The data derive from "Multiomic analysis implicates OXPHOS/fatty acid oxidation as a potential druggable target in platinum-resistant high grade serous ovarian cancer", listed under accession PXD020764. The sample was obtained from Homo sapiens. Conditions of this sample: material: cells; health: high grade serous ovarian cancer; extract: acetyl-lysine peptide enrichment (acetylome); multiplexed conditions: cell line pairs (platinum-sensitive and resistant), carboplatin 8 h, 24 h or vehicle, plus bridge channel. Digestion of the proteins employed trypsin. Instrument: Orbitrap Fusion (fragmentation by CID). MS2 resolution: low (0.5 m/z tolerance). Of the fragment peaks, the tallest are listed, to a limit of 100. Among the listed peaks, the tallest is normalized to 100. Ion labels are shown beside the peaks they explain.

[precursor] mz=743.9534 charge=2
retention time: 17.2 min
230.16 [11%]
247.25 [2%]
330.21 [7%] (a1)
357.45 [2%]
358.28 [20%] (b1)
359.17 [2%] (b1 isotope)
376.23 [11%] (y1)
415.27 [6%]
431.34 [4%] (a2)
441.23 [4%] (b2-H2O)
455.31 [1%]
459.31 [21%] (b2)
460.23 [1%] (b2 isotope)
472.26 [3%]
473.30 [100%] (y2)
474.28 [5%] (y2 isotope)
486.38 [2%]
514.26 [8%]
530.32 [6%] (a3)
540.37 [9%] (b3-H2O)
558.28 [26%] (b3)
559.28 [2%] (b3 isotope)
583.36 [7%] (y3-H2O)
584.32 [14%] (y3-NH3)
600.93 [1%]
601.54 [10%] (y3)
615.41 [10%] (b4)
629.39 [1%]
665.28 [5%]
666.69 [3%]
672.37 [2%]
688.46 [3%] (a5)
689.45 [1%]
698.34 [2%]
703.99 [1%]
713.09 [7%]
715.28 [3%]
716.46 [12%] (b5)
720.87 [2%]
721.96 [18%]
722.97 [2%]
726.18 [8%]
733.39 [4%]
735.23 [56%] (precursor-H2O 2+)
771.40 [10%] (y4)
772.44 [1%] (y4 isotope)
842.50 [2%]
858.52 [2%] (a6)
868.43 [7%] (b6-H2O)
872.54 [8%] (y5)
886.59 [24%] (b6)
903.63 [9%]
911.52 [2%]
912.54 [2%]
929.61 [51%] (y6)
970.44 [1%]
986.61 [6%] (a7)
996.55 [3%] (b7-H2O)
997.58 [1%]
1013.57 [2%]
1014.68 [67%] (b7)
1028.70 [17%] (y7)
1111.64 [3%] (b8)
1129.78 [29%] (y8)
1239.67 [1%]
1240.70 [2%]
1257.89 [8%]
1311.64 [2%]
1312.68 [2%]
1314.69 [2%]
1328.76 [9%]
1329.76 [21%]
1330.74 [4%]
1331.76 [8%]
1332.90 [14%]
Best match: [+229.1629]-QTVGTK[+42.0106]QPK[+229.1629] (99%)
Modified residues: a TMT 6/10/11-plex tag on the N-terminus, acetylation on K6 and a TMT 6/10/11-plex tag on K9; Calculated mass: 1485.8921 Da; Intensity explained: 75%; Cleavages seen: 8 of 8; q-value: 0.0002; From protein: AF4/FMR2 family member 1 (AFF1, P51825); Residues: 598-606; Measured neutral mass: 1485.892 Da